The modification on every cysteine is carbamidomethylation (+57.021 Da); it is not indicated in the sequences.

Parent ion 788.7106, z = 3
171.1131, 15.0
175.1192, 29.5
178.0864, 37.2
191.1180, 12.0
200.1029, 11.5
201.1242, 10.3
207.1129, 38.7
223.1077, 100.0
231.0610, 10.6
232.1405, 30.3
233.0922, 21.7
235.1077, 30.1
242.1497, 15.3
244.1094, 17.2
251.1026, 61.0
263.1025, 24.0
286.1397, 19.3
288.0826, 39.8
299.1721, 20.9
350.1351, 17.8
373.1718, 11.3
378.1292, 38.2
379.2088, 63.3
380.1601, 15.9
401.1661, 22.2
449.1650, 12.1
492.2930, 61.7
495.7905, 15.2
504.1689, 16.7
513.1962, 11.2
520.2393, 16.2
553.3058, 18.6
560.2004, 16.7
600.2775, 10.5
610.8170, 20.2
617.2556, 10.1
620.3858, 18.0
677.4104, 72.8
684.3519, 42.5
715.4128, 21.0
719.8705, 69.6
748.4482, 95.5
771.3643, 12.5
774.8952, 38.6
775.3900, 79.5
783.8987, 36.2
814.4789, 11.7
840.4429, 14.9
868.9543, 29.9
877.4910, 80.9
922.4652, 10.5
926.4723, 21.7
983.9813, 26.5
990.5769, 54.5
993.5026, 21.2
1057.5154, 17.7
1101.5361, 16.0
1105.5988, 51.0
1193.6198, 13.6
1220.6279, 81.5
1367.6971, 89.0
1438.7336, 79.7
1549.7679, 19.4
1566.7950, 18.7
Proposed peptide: YSFDDGLQAFDDLEAGKIFGR (secure, 99%)
Modifications: none
Bond coverage: 19 of 20
Protein match: Oxidoreductase putative phenylacetaldehyde reductase and alcohol dehydrogenase domains (FRAAL2487, Q0RMW0)
Residues: 331-351
Protein's organism: Frankia alni
Order taken from the database: Y1-S2
Fragment annotation:
int(GL) 171.1131
y1+ 175.1192
int(QA) 200.1029
int(SF-CO) 207.1129
a2+ 223.1077
int(DD) 231.0610
y2+ 232.1405
b2-H2O+ 233.0922
int(SF) 235.1077
int(LQ) 242.1497
b2+ 251.1026
int(FD) 263.1025
int(DGL) 286.1397
int(DDG) 288.0826
int(GLQ) 299.1721
int(SFD) 350.1351
int(FDD) 378.1292
y3+ 379.2088
b3-H2O+ 380.1601
int(DDGL) 401.1661
int(AFDD) 449.1650
y4+ 492.2930
y9++ 495.7905
b4+ 513.1962
y10++ 553.3058
y11++ 610.8170
y5+ 620.3858
y6+ 677.4104
y12++ 684.3519
y13++ 719.8705
y7+ 748.4482
y14-H2O++ 774.8952
y14-NH3++ 775.3900
y14++ 783.8987
y15++ 840.4429
y16++ 868.9543
y8+ 877.4910
y17++ 926.4723
y18++ 983.9813
y9+ 990.5769
y19++ 1057.5154
y10+ 1105.5988
y11+ 1220.6279
y12+ 1367.6971
y13+ 1438.7336
y14-NH3+ 1549.7679
y14+ 1566.7950

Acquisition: The material is from Frankia alni ACN14a. Sample conditions: strain: ACN14a. Digestion of the proteins employed trypsin. Recorded on Q Exactive.